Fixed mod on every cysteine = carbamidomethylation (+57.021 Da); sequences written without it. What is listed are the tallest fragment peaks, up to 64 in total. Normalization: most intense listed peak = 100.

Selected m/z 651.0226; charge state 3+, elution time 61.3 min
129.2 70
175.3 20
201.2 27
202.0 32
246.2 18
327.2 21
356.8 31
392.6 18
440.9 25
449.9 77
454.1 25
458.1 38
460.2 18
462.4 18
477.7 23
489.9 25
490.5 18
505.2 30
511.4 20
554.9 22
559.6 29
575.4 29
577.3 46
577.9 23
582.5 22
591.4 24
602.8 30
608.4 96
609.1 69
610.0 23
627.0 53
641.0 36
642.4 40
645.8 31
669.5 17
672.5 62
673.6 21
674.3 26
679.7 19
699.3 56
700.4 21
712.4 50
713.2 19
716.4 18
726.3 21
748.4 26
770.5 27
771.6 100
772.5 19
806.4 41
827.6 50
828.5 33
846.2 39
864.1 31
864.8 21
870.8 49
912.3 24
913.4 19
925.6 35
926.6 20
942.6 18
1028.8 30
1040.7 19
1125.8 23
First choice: GAPDDLTKLN[+0.9840]GVGPQLVQK
Est. probability: 70%
Alternative assignments: GAPDDLTKLNGVGPQLVQ[+0.9840]K 20%; GAPDDLTKLNGVGPQ[+0.9840]LVQK 5%
Protein: Small ribosomal subunit protein uS2 (rpsB, A9W4G3)
Protein positions: 286-304
Protein's organism: Methylorubrum extorquens
Measured neutral mass: 1950.046 Da
Peak labels (first sequence):
y_6	712.4
y_6^2	356.8
y_9	925.6
y_10	1040.7
y_11^2	577.3
y_14^2	748.4
y_15^2	806.4
y_17^2	912.3
y_17^3	608.4
a_8	770.5
b_2 or y_1-H2O	129.2
y_6 M+1	713.2
y_9 M+1	926.6

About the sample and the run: Derived from Methylorubrum extorquens PA1. Conditions of this sample: strain: PA1; material: bacterial cells. Digestion was done with trypsin. These are HCD spectra acquired on Orbitrap Fusion. Expect fragment mass errors of up to 0.5 m/z.